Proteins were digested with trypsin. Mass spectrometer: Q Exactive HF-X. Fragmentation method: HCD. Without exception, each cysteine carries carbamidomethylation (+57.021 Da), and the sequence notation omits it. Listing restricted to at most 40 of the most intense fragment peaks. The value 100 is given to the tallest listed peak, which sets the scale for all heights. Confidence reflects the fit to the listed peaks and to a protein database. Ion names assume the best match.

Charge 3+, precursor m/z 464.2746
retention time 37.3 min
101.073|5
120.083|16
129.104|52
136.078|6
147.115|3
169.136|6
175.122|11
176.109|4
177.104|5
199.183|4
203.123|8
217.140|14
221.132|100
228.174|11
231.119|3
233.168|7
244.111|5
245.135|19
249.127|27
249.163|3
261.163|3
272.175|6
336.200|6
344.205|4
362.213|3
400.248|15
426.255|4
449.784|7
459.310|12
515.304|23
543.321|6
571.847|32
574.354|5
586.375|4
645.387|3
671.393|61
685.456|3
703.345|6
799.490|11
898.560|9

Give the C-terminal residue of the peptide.
Arginine (R)

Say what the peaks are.
| m/z | ion |
|---|---|
| 120.083 | immonium F |
| 175.122 | y_1+ |
| 217.140 | int. IM-CO |
| 221.132 | a_2+ |
| 228.174 | int. VK |
| 231.119 | b_2-H2O+ |
| 233.168 | int. FI-CO |
| 245.135 | int. IM |
| 249.127 | b_2+ |
| 261.163 | int. FI |
| 336.200 | y_6++ |
| 344.205 | b_3-H2O+ |
| 362.213 | b_3+ |
| 400.248 | y_7++ |
| 449.784 | y_8++ |
| 459.310 | y_4+ |
| 515.304 | y_9++ |
| 571.847 | y_10++ |
| 645.387 | y_11++ |
| 671.393 | y_6+ |
| 799.490 | y_7+ |
| 898.560 | y_8+ |

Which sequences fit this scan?
TFIMVKPDGVKR
Match probability: 0.99

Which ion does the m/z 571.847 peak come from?
The peak at m/z 571.847 is y_10++: the last 10 residues (IMVKPDGVKR), charge 2+.

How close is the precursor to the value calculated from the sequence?
Theory gives m/z 464.2674; the error is then +15.6 ppm.

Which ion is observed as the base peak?
At m/z 221.132: a_2+, corresponding to the first 2 residues (TF), charge 1+, minus CO.